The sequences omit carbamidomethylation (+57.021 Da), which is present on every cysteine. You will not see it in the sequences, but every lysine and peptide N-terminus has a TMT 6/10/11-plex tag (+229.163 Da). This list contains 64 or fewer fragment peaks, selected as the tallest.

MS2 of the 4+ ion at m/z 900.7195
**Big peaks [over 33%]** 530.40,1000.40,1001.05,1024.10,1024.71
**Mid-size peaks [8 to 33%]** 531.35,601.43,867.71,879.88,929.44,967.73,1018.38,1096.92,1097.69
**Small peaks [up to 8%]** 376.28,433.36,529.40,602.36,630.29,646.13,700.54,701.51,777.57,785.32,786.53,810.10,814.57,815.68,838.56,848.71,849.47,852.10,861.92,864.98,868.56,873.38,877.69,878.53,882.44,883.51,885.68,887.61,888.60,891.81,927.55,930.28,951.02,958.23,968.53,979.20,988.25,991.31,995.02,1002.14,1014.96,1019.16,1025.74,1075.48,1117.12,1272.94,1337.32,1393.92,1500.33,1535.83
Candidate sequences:
1. NHKEEM(ox)SQLTGQNSGDVN(deam)VEINVAPGK - 45%
2. NHKEEM(ox)SQLTGQN(deam)SGDVNVEINVAPGK - 40%
The site of the modification is ambiguous.
Organism: Homo sapiens
Neutral mass: 3598.849 Da
Peaks accounted for for the first candidate: 376.28 (y1+); 433.36 (y2+); 530.40 (y3+); 601.43 (y4+); 700.54 (y5+); 814.57 (y6+); 838.56 (b3+); 786.53 (b9++); 1337.32 (b20++); 1393.92 (b21++); 1500.33 (b23++); 1000.40 (b23+++); 1535.83 (b24++); 1024.10 (b24+++); 1018.38 (b24-H2O+++); 929.44 (b12++ or b21+++); 967.73 (b4+ or b22+++); 531.35 (y3+ 13C); 602.36 (y4+ 13C)

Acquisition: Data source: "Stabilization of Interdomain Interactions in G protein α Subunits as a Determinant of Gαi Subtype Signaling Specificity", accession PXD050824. The sample was obtained from Homo sapiens. The sample was digested using trypsin. Spectra were acquired by CID fragmentation; the instrument was Orbitrap Fusion. Fragment tolerance: 0.5 m/z.